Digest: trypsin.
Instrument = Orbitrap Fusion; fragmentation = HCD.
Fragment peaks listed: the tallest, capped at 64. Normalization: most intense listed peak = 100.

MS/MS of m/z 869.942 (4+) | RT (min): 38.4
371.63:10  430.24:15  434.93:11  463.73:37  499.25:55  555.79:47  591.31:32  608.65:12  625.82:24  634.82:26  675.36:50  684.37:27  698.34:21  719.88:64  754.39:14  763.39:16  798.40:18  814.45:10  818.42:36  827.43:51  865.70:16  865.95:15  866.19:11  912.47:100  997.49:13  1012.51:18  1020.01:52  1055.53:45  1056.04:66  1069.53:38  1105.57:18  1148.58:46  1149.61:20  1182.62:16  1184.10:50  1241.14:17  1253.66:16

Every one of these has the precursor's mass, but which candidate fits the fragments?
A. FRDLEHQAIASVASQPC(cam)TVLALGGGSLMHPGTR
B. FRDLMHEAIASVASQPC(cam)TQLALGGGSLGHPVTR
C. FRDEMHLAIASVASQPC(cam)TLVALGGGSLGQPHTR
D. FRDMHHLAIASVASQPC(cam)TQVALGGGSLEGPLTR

The answer is A. Matched b and y ions stand at 24 for A, 1 for B, 2 for C and 0 for D.

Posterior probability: 0.99
Marked peaks:
y4 430.24
y6 698.34
y10 1012.51
y11 1069.53
y12 1182.62
y13 1253.66
y18²⁺ 912.47
y18³⁺ 608.65
y20²⁺ 1020.01
y21²⁺ 1055.53
y23²⁺ 1148.58
y24²⁺ 1184.10
b6 798.40
b7²⁺ 463.73
b8 997.49
b8²⁺ 499.25
b9²⁺ 555.79
b10²⁺ 591.31
b11²⁺ 634.82
b12²⁺ 684.37
b13²⁺ 719.88
b14²⁺ 763.39
b15²⁺ 827.43
b19²⁺ 1056.04
b11-H2O²⁺ 625.82
b12-H2O²⁺ 675.36
b14-H2O²⁺ 754.39
b15-H2O²⁺ 818.42
prec-NH3⁴⁺ 865.70
prec-NH3⁴⁺ iso1 865.95